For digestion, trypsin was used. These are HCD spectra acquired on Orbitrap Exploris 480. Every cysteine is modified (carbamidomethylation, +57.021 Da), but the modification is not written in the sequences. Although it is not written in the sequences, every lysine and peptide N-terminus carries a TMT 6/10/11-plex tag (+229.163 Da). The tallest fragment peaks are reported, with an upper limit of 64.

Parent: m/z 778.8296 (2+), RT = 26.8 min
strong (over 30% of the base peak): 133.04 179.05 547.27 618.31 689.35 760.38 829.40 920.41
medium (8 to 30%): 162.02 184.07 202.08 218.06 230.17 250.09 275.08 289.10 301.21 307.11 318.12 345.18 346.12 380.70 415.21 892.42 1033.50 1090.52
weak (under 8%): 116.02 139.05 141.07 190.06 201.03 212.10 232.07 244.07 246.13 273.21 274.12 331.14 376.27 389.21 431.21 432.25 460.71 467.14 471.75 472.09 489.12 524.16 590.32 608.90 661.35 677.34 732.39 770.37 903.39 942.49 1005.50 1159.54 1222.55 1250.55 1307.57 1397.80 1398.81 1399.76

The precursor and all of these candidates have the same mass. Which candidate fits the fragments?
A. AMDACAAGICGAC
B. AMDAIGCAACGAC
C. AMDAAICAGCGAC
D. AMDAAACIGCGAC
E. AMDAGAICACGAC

AMDAAACIGCGAC (D).

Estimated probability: 0.99
Assigned peaks:
immonium C(cam): 133.04
y1: 179.05
int(GC-28): 190.06
int(GC): 218.06
intact tag: 230.17
y2-18: 232.07
int(CI-28): 246.13
y2: 250.09
a1: 273.21
int(CI): 274.12
int(GCG): 275.08
y3-18: 289.10
b1: 301.21
y3: 307.11
int(CIG): 331.14
int(GCGA): 346.12
b2: 432.25
y4: 467.14
y5: 524.16
b3: 547.27
a4: 590.32
b4: 618.31
a5: 661.35
b5: 689.35
a6: 732.39
b6: 760.38
a7: 892.42
b7: 920.41
a8: 1005.50
b8: 1033.50
b9: 1090.52
a10: 1222.55
b10: 1250.55
b11: 1307.57